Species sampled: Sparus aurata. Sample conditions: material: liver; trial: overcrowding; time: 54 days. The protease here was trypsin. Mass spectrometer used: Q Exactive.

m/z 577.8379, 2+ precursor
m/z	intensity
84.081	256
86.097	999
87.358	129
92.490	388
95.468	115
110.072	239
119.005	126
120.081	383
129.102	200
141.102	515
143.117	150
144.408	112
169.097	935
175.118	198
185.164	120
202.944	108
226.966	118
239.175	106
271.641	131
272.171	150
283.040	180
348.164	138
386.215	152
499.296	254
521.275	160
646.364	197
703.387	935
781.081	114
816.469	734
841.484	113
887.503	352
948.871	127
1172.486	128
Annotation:
y1+	175.118
y2+	272.171
y3+	386.215
y4+	499.296
y5+	646.364
y6+	703.387
y7+	816.469
y8+	887.503
a2+	143.117
int PA-CO	141.102
int PA	169.097
imm(L/I)	86.097
imm(F)	120.081
Best candidate: GLPALGFLNPR, very high, 99%
Mods: none | Elemental formula: C54H87N15O13 | Calculated mass: 1153.6608 Da | Precursor mass error: +0.4 ppm | Share of listed intensity explained: 66% | Backbone bonds with an ion: 8 of 10 | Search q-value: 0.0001 | Protein: Tripeptidyl-peptidase 1 (TPP1, A0A671XFY0) | Protein positions: 507-517 | Taxon: Sparus aurata